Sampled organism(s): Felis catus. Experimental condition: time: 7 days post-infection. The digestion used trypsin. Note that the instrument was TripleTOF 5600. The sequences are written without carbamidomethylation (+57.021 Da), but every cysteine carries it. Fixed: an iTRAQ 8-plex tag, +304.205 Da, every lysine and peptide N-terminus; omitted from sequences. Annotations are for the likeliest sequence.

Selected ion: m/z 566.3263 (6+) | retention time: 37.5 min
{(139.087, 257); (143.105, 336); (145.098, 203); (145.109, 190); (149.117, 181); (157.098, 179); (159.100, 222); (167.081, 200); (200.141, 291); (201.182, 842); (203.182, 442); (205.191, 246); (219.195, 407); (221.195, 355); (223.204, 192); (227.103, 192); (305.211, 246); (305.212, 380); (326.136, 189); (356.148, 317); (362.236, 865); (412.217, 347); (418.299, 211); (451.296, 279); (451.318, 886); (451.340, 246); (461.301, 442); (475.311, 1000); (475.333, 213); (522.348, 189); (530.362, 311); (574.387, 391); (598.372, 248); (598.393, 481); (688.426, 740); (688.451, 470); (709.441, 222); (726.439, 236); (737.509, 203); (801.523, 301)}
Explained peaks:
451.318 → y1
598.393 → y2
726.439 → y3
362.236 → b1
475.311 → b2
574.387 → b3
688.426 → b4
801.523 → b5
356.148 → internal-PEE
412.217 → internal-NPSL
305.212 → tag ion
Top candidate: GLVNLQSGAPKPEENPSLNIQFK (very likely)
Elemental formula: C131[13C]21H250N39[15N]3O44
Error: -2.7 ppm
Intensity explained: 42%
Cleavages seen: 8 of 22